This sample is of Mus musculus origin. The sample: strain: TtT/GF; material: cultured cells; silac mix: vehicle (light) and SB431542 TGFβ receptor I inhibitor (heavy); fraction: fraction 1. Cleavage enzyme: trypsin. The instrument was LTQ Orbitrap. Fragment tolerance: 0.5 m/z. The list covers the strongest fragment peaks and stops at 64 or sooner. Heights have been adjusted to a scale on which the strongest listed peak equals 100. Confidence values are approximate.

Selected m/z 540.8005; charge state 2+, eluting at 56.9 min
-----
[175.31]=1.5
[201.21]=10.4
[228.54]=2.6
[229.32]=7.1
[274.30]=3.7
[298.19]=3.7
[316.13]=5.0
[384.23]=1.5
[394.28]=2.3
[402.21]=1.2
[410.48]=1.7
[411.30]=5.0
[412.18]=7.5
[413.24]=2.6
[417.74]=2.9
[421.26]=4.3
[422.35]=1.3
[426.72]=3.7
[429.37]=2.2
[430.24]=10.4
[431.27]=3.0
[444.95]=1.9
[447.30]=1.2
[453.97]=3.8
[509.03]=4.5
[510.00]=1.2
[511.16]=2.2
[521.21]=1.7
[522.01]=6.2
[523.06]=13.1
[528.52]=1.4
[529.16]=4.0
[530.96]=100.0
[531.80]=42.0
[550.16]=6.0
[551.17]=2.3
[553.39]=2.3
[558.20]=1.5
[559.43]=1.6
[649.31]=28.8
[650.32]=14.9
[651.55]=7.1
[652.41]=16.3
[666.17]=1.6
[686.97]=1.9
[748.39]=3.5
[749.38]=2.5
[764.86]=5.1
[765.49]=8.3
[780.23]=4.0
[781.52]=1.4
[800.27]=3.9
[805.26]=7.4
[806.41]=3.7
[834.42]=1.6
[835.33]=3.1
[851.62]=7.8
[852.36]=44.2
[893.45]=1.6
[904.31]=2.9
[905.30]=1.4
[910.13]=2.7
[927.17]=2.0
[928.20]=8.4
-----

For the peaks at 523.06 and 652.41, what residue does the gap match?
The gap equals 129.35 and corresponds to glutamate (E), which has a residue mass of 129.04.

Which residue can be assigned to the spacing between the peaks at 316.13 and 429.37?
The gap equals 113.24 and corresponds to leucine or isoleucine (L/I), which has a residue mass of 113.08.

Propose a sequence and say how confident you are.
DLSLEEIQK(+6) (99%)

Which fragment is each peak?
394.28: y3 | 523.06: y4 | 652.41: y5 | 765.49: y6 | 852.36: y7 | 426.72: y7(2+) | 316.13: b3 | 429.37: b4 | 800.27: b7 | 928.20: b8 | 748.39: y6-NH3 | 298.19: b3-H2O | 411.30: b4-H2O | 201.21: a2

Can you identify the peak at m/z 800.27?
m/z 800.27 = b7; the first 7 residues (DLSLEEI), charge 1+.

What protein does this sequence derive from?
Stathmin (Stmn1, P54227), residues 44 to 52; the same sequence is also encoded elsewhere (other genes: 1).

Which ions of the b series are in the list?
b3, b4, b7 and b8.

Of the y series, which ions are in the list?
y3, y4, y5, y6 and y7.